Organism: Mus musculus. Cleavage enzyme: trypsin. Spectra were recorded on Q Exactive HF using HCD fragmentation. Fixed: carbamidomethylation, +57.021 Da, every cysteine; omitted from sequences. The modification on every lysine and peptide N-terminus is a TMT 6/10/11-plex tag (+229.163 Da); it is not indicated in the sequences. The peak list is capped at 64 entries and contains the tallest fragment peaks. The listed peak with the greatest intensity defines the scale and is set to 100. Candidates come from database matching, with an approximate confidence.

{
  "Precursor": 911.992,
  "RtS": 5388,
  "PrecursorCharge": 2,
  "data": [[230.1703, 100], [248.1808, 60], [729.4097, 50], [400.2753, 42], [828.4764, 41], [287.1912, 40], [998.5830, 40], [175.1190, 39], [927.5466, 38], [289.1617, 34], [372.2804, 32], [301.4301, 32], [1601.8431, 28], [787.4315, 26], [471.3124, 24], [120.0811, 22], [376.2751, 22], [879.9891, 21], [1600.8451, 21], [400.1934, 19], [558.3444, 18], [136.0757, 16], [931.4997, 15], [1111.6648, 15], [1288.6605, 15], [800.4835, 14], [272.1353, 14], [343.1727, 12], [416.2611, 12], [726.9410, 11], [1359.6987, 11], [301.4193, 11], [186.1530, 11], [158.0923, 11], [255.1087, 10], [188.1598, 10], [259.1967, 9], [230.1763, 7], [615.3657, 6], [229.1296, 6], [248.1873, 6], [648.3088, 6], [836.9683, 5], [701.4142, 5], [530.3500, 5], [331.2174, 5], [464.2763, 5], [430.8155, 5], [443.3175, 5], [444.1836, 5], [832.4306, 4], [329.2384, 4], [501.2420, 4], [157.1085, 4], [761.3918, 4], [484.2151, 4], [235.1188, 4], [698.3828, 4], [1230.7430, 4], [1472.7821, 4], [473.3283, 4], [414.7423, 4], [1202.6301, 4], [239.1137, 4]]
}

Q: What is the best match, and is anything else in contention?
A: {"GLASGNVVALFM(+15.99)ENR": "firm, 99%"}

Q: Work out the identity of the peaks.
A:
- whole tag, 230.1703
- b(6), 729.4097
- b(2), 400.2753
- b(7), 828.4764
- b(1), 287.1912
- b(9), 998.5830
- y(1), 175.1190
- b(8), 927.5466
- y(2), 289.1617
- a(2), 372.2804
- b(3), 471.3124
- imm(F), 120.0811
- p-CH4SO++, 879.9891
- y(3)-H2O, 400.1934
- b(4), 558.3444
- y(8)-CH4SO, 931.4997
- b(10), 1111.6648
- y(12)-CH4SO, 1288.6605
- a(7), 800.4835
- y(2)-NH3, 272.1353
- y(13)-CH4SO, 1359.6987
- y(1)-NH3, 158.0923
- a(1), 259.1967
- b(5), 615.3657
- y(5)-CH4SO, 648.3088
- a(6), 701.4142
- a(4), 530.3500
- a(3), 443.3175
- y(7)-CH4SO, 832.4306
- y(4)-CH4SO, 501.2420
- y(1)-H2O, 157.1085
- y(6)-CH4SO, 761.3918
- y(14)-CH4SO, 1472.7821

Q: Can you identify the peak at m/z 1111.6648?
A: It is b(10) at m/z 1111.6648: the first 10 residues (GLASGNVVAL), charge 1+.

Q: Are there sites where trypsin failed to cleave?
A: Missed sites: 0.

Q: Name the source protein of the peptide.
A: Long-chain fatty acid transport protein 4 (Slc27a4, Q91VE0), residues 122 to 136.

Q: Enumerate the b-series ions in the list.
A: b1, b2, b3, b4, b5, b6, b7, b8, b9 and b10.